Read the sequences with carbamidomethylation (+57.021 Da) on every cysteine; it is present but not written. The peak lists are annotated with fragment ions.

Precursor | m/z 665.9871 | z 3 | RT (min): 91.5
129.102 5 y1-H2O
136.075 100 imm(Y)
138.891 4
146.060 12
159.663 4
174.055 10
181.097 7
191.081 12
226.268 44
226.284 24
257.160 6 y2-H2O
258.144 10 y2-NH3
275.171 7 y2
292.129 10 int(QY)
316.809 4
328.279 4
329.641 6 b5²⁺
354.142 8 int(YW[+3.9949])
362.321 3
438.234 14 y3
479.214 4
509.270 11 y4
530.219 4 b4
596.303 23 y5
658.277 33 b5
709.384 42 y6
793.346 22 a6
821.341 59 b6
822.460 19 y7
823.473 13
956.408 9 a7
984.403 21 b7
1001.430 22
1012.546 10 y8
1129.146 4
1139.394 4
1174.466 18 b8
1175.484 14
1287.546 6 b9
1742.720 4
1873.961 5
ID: DREEQYYW[+3.9949]ILSAYQK
P(correct): 0.90
Could also be: none in contention
PTMs: oxidation to kynurenine on W8
Precursor mass error: +1.0 ppm
Bonds covered: 10 of 14
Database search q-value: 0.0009
Taxon: Chlamydomonas reinhardtii

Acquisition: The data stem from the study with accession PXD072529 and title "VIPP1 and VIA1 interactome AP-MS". The study covers Synechocystis sp. PCC 6803 and Chlamydomonas reinhardtii. The study identifies interaction partners of the chloroplast protein VIA1 and the thylakoid remodelling factor VIPP1, using FLAG and anti-VIPP1 co-immunoprecipitation with mass spectrometry in Chlamydomonas reinhardtii under standard and high light, in wild type and via1 backgrounds, with bead-only or untagged controls. A FLAG IP of a tagged VIA1 ortholog in Synechocystis sp. PCC 6803 tests conservation. Experimental condition: extract: co-immunoprecipitation eluate, in-gel trypsin digest. The protease used was trypsin. The method of fragmentation was HCD.